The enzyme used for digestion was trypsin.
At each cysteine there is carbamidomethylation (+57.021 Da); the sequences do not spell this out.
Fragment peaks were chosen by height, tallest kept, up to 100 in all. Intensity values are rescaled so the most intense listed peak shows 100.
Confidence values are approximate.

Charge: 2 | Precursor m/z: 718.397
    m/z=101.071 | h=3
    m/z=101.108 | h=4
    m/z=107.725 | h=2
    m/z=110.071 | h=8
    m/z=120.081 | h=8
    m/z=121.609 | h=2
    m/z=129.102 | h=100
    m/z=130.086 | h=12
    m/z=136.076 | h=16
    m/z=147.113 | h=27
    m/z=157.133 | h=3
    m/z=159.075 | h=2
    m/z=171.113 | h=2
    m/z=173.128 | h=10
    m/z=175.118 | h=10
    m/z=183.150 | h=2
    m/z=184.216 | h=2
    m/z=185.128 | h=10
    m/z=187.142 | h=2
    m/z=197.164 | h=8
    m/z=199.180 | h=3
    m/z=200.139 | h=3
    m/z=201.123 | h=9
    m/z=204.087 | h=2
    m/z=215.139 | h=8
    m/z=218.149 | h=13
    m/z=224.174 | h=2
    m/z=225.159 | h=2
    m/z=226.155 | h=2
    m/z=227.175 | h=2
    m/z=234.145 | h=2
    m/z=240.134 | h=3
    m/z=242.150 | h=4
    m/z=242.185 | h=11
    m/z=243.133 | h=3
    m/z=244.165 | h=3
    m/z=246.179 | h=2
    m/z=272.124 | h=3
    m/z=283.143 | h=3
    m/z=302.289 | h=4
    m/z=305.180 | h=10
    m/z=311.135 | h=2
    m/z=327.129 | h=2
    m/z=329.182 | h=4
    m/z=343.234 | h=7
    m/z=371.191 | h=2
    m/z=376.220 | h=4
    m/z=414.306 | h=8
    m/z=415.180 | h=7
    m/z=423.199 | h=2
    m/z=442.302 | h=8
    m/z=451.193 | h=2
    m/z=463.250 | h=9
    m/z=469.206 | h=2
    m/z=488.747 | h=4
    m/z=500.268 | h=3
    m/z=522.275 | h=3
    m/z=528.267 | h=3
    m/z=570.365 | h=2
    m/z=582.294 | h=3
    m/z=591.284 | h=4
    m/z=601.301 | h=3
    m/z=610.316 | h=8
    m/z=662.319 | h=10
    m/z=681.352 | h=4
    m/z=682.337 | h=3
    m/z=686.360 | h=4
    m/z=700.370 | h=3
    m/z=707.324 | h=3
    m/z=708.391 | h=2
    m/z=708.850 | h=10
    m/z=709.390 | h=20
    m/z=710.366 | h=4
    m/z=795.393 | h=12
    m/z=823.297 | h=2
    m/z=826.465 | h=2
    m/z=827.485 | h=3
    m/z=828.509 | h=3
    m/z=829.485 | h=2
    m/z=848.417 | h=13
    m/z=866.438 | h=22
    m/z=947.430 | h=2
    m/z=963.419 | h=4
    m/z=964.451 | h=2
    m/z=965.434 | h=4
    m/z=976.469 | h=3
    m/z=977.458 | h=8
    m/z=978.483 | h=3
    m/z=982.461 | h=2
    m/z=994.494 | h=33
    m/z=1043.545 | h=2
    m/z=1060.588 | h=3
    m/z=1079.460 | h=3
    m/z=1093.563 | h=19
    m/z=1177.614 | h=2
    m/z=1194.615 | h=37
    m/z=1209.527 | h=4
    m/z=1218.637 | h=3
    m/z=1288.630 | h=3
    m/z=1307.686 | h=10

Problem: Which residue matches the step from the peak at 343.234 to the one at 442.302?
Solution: A gap of 99.068 fits valine (V), residue mass 99.068.

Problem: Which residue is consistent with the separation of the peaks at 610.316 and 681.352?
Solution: Delta = 71.036; match: alanine (A) (residue mass 71.037).

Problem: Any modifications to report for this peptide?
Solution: No, none to report.

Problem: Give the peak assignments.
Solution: {"y1 +K": 147.113, "y2 +A": 218.149, "y3 +S": 305.180, "y4 +A": 376.220, "y5 +S": 463.250, "y6 +F": 610.316, "y7 +A": 681.352, "y8 +N": 795.393, "y9 +A": 866.438, "y10 +Q": 994.494, "y11 +V": 1093.563, "y12 +T": 1194.615, "y13 +L": 1307.686, "b2 +KL": 242.185, "b3 +T": 343.234, "b4 +V": 442.302, "b5 +Q": 570.365, "b8 +ANA": 826.465, "b10 +FS": 1060.588, "b12 +AS": 1218.637, "y1-H2O": 129.102, "y1-NH3": 130.086, "y2-H2O": 200.139, "y2-NH3": 201.123, "y9-H2O": 848.417, "y10-H2O": 976.469, "y10-NH3": 977.458, "y10-H2O²⁺": 488.747, "b2-H2O": 224.174, "b2-NH3": 225.159, "b10-NH3": 1043.545, "b10-NH3²⁺": 522.275, "a1": 101.108, "a4": 414.306, "parent-H2O²⁺": 709.390, "internal SA": 159.075, "internal LT-CO": 187.142, "internal LT": 215.139, "internal TVQ": 329.182, "Q immonium": 101.071, "F immonium": 120.081}

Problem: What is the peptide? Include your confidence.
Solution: KLTVQANAFSASAK
Match confidence: 99%
Not ruled out: none close